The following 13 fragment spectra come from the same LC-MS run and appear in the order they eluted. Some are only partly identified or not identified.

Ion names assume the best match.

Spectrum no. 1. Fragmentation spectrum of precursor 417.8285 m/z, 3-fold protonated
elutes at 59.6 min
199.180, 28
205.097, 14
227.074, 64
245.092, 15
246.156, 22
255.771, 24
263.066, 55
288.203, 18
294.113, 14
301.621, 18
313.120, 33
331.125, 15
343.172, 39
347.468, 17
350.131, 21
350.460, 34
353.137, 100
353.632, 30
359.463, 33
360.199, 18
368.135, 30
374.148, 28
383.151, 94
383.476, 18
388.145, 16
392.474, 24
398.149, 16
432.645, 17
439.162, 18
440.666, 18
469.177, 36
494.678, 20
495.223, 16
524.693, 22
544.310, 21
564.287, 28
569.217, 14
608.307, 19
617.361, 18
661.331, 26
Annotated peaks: 246.16: y2 +AR; 360.20: y3 +N; 564.29: y5 +GF; 440.67: y7 2+ +D[+37.9469]Y; 469.18: y8 2+ +G; 313.12: y8 3+; 569.22: y10 2+ +AE; 343.17: y3-NH3; 524.69: y9-H2O 2+
Top candidate: NAEGDYGFNAR plus a calcium ion in place of two protons (+37.947 Da), site not determined
Confidence in the match: probable, 90%
Protein match: Chaperonin GroEL (groEL, Q8KF02)

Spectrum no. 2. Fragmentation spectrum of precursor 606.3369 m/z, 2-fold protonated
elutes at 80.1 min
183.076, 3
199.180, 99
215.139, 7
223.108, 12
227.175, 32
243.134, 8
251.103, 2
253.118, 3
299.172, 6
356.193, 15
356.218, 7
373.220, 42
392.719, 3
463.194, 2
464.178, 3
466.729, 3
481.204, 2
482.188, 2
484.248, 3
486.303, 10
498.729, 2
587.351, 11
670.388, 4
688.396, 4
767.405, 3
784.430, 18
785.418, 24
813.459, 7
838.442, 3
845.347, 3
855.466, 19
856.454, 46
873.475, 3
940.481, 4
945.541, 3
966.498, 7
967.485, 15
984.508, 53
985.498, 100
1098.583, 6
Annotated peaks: 373.22: y3 +PTR; 486.30: y4 +I; 587.35: y5 +T; 688.40: y6 +T; 785.42: y7 +N[-17.0265]; 856.45: y8 +A; 985.50: y9 +E; 1098.58: y10 +I; 227.18: b2 +LI; 356.22: b3 +E; 356.19: y3-NH3; 670.39: y6-H2O; 767.41: y7-H2O; 838.44: y8-H2O; 967.49: y9-H2O; 484.25: y9-H2O 2+; 199.18: a2; 215.14: internal TI; 243.13: internal IE
Top candidate: LIEAN[-17.0265]TTIPTR
Confidence in the match: likely, 75%

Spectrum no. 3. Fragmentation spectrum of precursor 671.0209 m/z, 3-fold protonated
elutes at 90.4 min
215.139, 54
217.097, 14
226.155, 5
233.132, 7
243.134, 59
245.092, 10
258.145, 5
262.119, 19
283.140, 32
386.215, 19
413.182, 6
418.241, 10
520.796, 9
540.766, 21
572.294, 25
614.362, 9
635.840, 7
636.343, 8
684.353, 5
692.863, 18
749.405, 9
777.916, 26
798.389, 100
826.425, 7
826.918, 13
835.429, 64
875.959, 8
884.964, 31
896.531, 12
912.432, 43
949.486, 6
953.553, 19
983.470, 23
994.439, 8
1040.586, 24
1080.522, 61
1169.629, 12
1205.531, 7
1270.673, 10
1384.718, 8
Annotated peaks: 418.24: y4; 614.36: y6 +PV; 896.53: y9 +PKG; 953.55: y10 +G; 1040.59: y11 +S; 520.80: y11 2+; 1169.63: y12 +E; 1270.67: y13 +T; 635.84: y13 2+; 1384.72: y14 +N; 692.86: y14 2+; 749.41: y15 2+ +L; 777.92: y16 2+ +G; 835.43: y17 2+ +N[+0.9840]; 884.96: y18 2+ +V; 949.49: y19 2+ +E; 243.13: b2 +IE; 684.35: y14-NH3 2+; 826.43: y17-H2O 2+; 826.92: y17-NH3 2+; 875.96: y18-H2O 2+; 215.14: a2; 226.16: internal PK; 636.34: y13 2+ isotope
Top candidate: IEVN[+0.9840]GLNTESGPKGPVGVSR
Confidence in the match: confident, 99%
Modifications: deamidation on N4
Precursor mass error: +1.3 ppm
Protein match: Bacteriochlorophyll a protein (fmoA, Q46393)
Stretches of unproven order: P12-G14, P15-V16, G17-R20

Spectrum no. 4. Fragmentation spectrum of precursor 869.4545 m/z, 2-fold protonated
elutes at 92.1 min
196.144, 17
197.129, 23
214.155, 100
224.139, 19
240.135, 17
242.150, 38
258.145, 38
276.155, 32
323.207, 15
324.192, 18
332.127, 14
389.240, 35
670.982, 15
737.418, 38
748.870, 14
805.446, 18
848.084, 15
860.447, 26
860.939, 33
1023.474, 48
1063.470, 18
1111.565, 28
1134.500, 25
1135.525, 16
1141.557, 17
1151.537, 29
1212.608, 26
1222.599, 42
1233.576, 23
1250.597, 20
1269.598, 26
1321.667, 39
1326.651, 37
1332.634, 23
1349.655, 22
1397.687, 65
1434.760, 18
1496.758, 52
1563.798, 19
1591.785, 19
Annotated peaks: 276.16: y2 +EK; 389.24: y3 +L; 1111.57: y11; 1212.61: y12 +T; 1326.65: y13 +N; 1397.69: y14 +A; 1496.76: y15 +V; 242.15: b2 +QI; 1023.47: b10; 1151.54: b12 +GA; 1250.60: b13 +V; 1349.66: b14 +V; 1591.79: b16 +LE; 258.15: y2-H2O; 224.14: b2-H2O; 323.21: b3-H2O; 324.19: b3-NH3; 1063.47: b11-NH3; 1134.50: b12-NH3; 1233.58: b13-NH3; 1332.63: b14-NH3; 214.16: a2; 1222.60: a13; 1321.67: a14; 1563.80: a16; 860.45: precursor-H2O 2+; 860.94: precursor-NH3 2+
Top candidate: QIVANTGTTDGAVVLEK and a sodium ion in place of a proton (+21.982 Da), position not fixed by the fragments
Confidence in the match: probable, 90%
Protein match: Chaperonin GroEL (groEL, Q8KF02)

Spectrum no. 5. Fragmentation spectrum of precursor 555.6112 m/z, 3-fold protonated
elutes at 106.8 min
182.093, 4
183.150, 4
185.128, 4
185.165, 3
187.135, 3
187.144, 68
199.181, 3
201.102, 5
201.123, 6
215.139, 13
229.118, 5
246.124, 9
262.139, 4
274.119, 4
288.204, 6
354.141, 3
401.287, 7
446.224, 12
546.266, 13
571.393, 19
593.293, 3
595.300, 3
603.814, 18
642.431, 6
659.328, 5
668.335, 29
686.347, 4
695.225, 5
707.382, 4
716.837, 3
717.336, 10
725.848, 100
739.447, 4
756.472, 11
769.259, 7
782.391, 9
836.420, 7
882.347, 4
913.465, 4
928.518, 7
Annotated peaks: 288.20: y2 +LR; 401.29: y3 +L; 571.39: y5 +GL; 642.43: y6 +A; 756.47: y7 +N; 928.52: y9 +GD; 668.34: y13 2+; 725.85: y14 2+ +D; 782.39: y15 2+ +L; 215.14: b2 +TL; 739.45: y7-NH3; 659.33: y13-H2O 2+; 716.84: y14-H2O 2+; 717.34: y14-NH3 2+; 187.14: a2; 201.12: internal LD-CO; 229.12: internal LD
Top candidate: TLDEGQAGDNAGLLLR and a sodium ion in place of a proton (+21.982 Da), position not fixed by the fragments
Confidence in the match: probable, 90%
Protein match: Elongation factor Tu (tuf, Q8KAH0)

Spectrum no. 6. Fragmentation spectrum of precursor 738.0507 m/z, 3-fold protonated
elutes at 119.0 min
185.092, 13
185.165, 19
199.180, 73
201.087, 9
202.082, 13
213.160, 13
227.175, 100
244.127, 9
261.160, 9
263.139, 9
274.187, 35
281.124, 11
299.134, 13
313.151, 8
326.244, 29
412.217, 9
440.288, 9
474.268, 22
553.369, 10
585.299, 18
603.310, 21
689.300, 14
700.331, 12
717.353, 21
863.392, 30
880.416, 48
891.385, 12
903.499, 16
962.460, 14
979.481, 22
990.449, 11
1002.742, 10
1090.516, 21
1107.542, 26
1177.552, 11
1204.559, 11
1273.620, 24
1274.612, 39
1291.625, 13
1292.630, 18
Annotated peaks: no ion series assigned
Top candidate: not identified

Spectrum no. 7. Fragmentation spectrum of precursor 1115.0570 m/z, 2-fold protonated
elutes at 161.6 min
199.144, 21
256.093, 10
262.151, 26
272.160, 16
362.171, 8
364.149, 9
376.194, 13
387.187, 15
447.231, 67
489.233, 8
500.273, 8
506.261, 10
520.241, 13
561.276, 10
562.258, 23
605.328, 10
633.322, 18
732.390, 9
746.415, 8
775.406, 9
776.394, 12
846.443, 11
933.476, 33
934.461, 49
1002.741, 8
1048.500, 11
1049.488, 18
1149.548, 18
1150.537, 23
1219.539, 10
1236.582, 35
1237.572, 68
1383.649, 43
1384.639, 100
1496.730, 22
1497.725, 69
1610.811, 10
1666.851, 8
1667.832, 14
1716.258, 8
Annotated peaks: 262.15: y2 +SR; 376.19: y3 +N; 447.23: y4 +A; 562.26: y5 +N[+0.9840]; 776.39: y7 +TL; 934.46: y9 +SA; 1049.49: y10 +D; 1150.54: y11 +T; 1237.57: y12 +S; 1384.64: y13 +F; 1497.73: y14 +L; 1610.81: y15 +L; 199.14: b2 +VV; 732.39: b7; 1667.83: b16; 1219.54: y12-H2O; 272.16: internal TGL; 362.17: internal VFD; 364.15: internal FDT; 387.19: internal DTGL
Top candidate: VVFDTGLLFSTDSATLN[+0.9840]ANSR
Confidence in the match: probable, 90%
Modifications: deamidation on N17
Precursor mass error: +1.5 ppm
Protein match: OmpA family protein (CT1353, Q8KCR0)
Stretches of unproven order: F3-G6, S13-A14, T15-L16, S20-R21

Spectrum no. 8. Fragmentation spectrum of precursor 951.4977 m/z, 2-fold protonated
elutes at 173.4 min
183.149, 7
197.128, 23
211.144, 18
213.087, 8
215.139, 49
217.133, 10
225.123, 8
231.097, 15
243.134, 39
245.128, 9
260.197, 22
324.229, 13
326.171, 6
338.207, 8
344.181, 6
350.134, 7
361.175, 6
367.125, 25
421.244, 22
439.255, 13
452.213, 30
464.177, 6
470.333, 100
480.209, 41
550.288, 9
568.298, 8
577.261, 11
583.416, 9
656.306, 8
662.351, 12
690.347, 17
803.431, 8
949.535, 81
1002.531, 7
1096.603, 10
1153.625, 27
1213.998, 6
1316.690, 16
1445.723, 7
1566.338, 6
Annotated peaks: 260.20: y2 +IK; 470.33: y4 +PI; 583.42: y5 +I; 949.54: y9; 1096.60: y10 +F; 1153.63: y11 +G; 1316.69: y12 +Y; 1445.72: y13 +E; 243.13: b2 +EL; 225.12: b2-H2O; 338.21: b3-H2O; 439.26: b4-H2O; 568.30: b5-H2O; 215.14: a2; 183.15: internal IP-CO; 211.14: internal IP; 213.09: internal TE-H2O; 217.13: internal FP-CO; 231.10: internal TE; 245.13: internal FP; 324.23: internal IPI; 326.17: internal DIP; 344.18: internal LTE; 350.13: internal EYG; 367.13: internal PGD[-18.0106]D; 480.21: internal PGD[-18.0106]DI; 577.26: internal PGD[-18.0106]DIP
Top candidate: ELLTEYGFPGD[-18.0106]DIPIIK
Confidence in the match: possible, 45%
Alternatives: ELLTEYGFPGDD[-18.0106]IPIIK (possible, 45%)
Protein match: Elongation factor Tu (tuf, Q8KAH0)

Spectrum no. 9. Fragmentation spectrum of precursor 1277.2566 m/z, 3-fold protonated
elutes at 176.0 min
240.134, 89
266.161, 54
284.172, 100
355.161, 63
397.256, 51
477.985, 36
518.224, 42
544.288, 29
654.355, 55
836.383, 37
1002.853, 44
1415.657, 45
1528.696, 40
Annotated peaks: 284.17: y2 +HK; 397.26: y3 +L; 544.29: y4 +M[+15.9949]; 1528.70: y12; 1415.66: y22 2+; 266.16: y2-H2O; 654.36: y6-CH4SO; 240.13: b2-H2O; 355.16: b3-H2O; 518.22: b4-H2O
Top candidate: EKDYSTFQFLQWYVAEQHEEEYLFSSM[+15.9949]LHK as its M+1 isotope
Confidence in the match: possible, 55%

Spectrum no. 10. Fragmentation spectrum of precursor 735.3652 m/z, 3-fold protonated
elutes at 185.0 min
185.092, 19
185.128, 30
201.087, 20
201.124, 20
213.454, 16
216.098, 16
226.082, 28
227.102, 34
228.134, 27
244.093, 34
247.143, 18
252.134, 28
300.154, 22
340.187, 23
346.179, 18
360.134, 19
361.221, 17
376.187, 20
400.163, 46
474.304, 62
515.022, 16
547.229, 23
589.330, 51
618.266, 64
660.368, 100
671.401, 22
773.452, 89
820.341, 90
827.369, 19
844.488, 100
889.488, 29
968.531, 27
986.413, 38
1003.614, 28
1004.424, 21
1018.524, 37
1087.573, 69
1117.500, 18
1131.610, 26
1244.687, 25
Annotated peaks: 361.22: y3 +VSR; 474.30: y4 +L; 589.33: y5 +D; 660.37: y6 +A; 773.45: y7 +L; 844.49: y8 +A; 1087.57: y10 +NE; 400.16: b3 +DFH; 547.23: b4 +F; 618.27: b5 +A; 820.34: b6 +W[+15.9949]; 1004.42: b8 +PS; 1117.50: b9 +L; 986.41: b8-H2O; 185.09: internal PS; 185.13: internal AL; 201.09: internal EA; 201.12: internal SL; 216.10: internal NE-CO; 226.08: internal NE-H2O; 228.13: internal LN; 244.09: internal NE; 300.15: internal LAD
Top candidate: DFHFAW[+15.9949]PSLNEALADLVSR
Confidence in the match: likely, 75%

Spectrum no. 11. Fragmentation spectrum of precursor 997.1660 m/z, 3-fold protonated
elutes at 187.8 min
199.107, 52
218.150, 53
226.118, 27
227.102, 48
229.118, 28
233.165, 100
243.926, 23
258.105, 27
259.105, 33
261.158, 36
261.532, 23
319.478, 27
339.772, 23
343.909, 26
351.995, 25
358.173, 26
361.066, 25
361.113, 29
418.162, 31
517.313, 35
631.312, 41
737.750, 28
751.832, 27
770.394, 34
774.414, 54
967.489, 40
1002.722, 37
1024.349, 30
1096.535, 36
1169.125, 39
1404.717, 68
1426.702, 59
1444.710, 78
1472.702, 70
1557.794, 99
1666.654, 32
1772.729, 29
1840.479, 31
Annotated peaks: 218.15: y2 +AK; 517.31: y4 +WL; 774.41: y6 +EQ; 1404.72: y11; 261.16: b2 +LF; 967.49: b9; 1096.54: b10 +E; 1472.70: b14; 233.17: a2; 1444.71: a14; 259.11: internal SNG; 358.17: internal SNGV; 631.31: internal PEYQI
Top candidate: LFSNGVVIDEFTGALPEYQIEQWLAK with a sodium ion in place of a proton (+21.982 Da) (unlocalised)
Confidence in the match: possible, 40%

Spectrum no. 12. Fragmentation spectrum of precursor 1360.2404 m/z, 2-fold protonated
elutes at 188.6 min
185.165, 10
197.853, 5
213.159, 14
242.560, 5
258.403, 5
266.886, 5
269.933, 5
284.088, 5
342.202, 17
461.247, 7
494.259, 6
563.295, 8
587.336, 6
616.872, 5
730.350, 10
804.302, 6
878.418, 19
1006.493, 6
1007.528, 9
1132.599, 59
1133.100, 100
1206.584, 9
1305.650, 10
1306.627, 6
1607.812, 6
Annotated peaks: 461.25: y4; 730.35: y7 +GPD; 1006.49: y9 +IY; 1206.58: y11 +AE; 1305.65: y12 +V; 1132.60: y22 2+; 213.16: b2 +IV; 342.20: b3 +E; 185.17: a2; 1133.10: y22 2+ isotope
Top candidate: IVEIPPGPPVLSTIVAEIYGPDQASR as its M+1 isotope
Confidence in the match: probable, 90%
Modifications: none
Protein match: AcrB/AcrD/AcrF family protein (CT2047, Q8KAV4)
Stretches of unproven order: I1-V2, P5-I14, A16-E17, I18-Y19, G20-D22, Q23-R26

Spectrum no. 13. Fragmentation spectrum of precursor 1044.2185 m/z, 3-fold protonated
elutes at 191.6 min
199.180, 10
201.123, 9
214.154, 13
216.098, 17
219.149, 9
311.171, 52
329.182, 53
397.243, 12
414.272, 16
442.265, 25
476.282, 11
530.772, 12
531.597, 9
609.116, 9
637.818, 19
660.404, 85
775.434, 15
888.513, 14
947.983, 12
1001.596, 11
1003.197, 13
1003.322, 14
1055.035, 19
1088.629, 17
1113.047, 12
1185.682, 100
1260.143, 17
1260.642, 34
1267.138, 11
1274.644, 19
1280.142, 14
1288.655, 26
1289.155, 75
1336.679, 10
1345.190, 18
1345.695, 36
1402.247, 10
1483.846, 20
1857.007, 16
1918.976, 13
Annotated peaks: 476.28: y4; 660.40: y6 +AL; 775.43: y7 +D; 888.51: y8 +L; 1001.60: y9 +I; 1088.63: y10 +S; 1185.68: y11 +P; 1483.85: y14 +GQL; 1857.01: y17 +FPE; 1055.04: y19 2+ +VD[+37.9559]; 1260.14: y23 2+; 1288.66: y24 2+ +G; 1345.19: y25 2+ +I; 201.12: b2 +IS; 329.18: b3 +Q; 442.27: b4 +I; 1274.64: b12; 1280.14: y24-NH3 2+; 1336.68: y25-NH3 2+; 311.17: b3-H2O; 414.27: a4; 216.10: internal SQ; 1260.64: y23 2+ isotope; 1289.16: y24 2+ isotope; 1345.70: y25 2+ isotope
Top candidate: ISQIIGPVVDVDFPEGQLPSILDALTVTR + a potassium ion in place of a proton (+37.956 Da) (site open)
Confidence in the match: probable, 90%
Protein match: ATP synthase subunit beta 2 (atpD2, Q8KAC9)

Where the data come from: Organism(s): Chlorobaculum tepidum TLS. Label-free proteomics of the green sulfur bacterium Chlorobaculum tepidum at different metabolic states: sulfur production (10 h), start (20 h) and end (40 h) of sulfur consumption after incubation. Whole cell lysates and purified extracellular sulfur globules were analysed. Digestion protease: trypsin. The method of fragmentation was HCD.